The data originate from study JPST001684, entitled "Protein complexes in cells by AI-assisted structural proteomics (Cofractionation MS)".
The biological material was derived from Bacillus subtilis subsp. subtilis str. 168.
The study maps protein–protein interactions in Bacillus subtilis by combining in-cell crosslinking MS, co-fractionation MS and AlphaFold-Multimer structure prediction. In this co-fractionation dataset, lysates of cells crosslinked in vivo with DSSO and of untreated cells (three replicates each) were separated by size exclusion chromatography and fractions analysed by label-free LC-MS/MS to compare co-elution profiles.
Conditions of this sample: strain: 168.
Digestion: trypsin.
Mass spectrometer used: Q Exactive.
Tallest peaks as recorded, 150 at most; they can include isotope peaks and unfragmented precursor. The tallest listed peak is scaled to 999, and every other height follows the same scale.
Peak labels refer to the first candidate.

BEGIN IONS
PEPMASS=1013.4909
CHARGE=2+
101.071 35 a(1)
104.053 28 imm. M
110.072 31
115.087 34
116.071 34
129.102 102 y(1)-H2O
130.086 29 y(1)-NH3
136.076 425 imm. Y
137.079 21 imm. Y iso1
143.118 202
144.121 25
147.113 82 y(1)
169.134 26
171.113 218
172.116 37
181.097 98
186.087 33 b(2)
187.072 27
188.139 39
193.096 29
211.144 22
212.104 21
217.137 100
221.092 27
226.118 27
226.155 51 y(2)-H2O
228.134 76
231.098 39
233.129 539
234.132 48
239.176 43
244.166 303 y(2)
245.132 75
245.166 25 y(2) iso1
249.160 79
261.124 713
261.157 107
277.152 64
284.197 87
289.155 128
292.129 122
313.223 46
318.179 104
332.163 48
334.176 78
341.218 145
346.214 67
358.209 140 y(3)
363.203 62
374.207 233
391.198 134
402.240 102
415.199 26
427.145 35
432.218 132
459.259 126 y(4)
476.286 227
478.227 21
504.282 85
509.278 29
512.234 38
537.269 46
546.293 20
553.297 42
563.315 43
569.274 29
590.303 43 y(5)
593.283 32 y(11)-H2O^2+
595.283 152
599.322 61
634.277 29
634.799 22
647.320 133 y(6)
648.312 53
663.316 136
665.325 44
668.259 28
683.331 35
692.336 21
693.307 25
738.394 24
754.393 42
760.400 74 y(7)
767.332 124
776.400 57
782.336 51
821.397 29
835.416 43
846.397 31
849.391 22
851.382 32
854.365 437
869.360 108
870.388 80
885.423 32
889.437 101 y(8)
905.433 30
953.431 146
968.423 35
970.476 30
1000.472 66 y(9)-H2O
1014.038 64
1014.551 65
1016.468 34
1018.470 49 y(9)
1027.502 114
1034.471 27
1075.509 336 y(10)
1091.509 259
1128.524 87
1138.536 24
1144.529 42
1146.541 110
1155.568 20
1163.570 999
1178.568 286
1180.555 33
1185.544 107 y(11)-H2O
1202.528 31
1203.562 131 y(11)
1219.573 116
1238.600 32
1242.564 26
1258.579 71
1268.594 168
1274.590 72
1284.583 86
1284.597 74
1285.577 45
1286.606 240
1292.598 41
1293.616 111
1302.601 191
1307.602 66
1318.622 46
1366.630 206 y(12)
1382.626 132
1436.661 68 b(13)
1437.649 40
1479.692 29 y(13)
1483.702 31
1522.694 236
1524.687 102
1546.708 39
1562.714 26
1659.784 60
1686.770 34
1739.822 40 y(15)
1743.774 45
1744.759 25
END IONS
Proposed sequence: QGTPYIYQGEELGMTNPK
ID confidence: 0.90
PTMs: none
Chemical formula: C89H136N22O30S
Theoretical neutral mass: 2024.9513 Da
Precursor error: +7.8 ppm
Share of listed intensity explained: 20%
Source protein: Trehalose-6-phosphate hydrolase (treA, P39795)
Organism: Bacillus subtilis
Peptide ends: one end was not made by the enzyme
Order taken from the database: Q1-G2, P4-Y5